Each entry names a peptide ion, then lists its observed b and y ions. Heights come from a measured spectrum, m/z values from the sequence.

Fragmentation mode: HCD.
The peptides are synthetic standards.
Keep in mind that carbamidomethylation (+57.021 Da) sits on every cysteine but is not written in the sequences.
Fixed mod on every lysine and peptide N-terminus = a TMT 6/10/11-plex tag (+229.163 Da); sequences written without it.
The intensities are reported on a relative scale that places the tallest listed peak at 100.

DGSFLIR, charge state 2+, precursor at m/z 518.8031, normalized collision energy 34
175.119 82 y(1)
288.203 4 y(2)
345.197 20 b(1)
401.287 1 y(3)
402.219 4 b(2)
489.251 14 b(3)
548.355 3 y(4)
636.319 67 b(4)
692.409 44 y(6)
749.403 100 b(5)
862.487 30 b(6)

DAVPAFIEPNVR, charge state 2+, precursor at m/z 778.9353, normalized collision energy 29
175.119 10 y(1)
274.187 2 y(2)
345.197 17 b(1)
416.234 34 b(2)
485.283 45 y(4)
515.303 100 b(3)
521.788 2 y(9)(2+)
612.355 2 b(4)
614.326 3 y(5)
683.393 7 b(5)
727.410 5 y(6)
830.461 10 b(6)
874.478 5 y(7)
943.545 8 b(7)
945.515 3 y(8)
1042.568 93 y(9)
1072.588 29 b(8)
1141.636 9 y(10)
1212.674 11 y(11)
1283.683 2 b(10)
1382.752 2 b(11)

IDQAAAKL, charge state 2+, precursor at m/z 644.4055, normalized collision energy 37
132.102 4 y(1)
343.254 33 b(1)
458.281 100 b(2)
489.360 22 y(2)
560.397 21 y(3)
578.858 26 b(7)(2+)
586.340 23 b(3)
631.434 25 y(4)
657.377 21 b(4)
702.471 20 y(5)
728.414 21 b(5)
799.451 16 b(6)
830.530 31 y(6)
945.557 29 y(7)

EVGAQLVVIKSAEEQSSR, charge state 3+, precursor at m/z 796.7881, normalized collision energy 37
175.119 39 y(1)
359.213 100 b(1)
458.281 21 b(2)
477.242 21 y(4)
515.303 16 b(3)
586.340 16 b(4)
606.284 19 y(5)
625.831 17 y(9)(2+)
682.373 12 y(10)(2+)
714.398 63 b(5)
731.907 37 y(11)(2+)
748.484 25 b(10)(2+)
781.441 42 y(12)(2+)
827.482 48 b(6)
837.983 29 y(13)(2+)
892.040 20 b(13)(2+)
893.396 25 y(8)
902.012 12 y(14)(2+)
926.551 29 b(7)
966.042 16 y(16)(2+)
1015.576 34 y(17)(2+)
1025.619 15 b(8)
1107.623 19 b(17)(2+)
1250.654 17 y(9)